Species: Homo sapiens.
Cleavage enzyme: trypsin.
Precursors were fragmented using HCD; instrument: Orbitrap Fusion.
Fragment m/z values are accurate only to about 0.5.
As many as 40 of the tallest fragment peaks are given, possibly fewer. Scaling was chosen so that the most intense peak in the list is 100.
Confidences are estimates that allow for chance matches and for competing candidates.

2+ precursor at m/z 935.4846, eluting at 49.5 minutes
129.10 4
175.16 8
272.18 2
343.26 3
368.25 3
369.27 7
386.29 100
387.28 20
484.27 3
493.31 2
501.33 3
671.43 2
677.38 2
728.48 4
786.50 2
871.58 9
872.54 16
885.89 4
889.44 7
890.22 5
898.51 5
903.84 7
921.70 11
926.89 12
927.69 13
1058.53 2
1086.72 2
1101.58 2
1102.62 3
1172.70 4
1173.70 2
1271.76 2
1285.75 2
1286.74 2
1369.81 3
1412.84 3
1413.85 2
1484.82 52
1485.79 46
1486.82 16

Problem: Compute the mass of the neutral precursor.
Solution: 1868.955 Da [(m/z − 1.00728) × 2].

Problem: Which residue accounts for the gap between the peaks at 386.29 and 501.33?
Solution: A residue mass of 115.03, that of aspartate (D), matches the observed gap of 115.04.

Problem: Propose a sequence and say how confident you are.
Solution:
1) SVRQNLAEMGLAVDPNR: high, 99%

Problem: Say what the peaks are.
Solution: 175.16 = y1 | 386.29 = y3 | 501.33 = y4 | 671.43 = y6 | 1101.58 = y10 | 1172.70 = y11 | 1285.75 = y12 | 343.26 = b3 | 898.51 = b8 | 1086.72 = b10 | 1369.81 = b13 | 1484.82 = b14 | 272.18 = y2-NH3 | 368.25 = y3-H2O | 369.27 = y3-NH3 | 484.27 = y4-NH3 | 1058.53 = a10 | 387.28 = y3+i | 1173.70 = y11+i | 1286.74 = y12+i | 1485.79 = b14+i

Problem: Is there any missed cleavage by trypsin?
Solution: n = 1; after R3.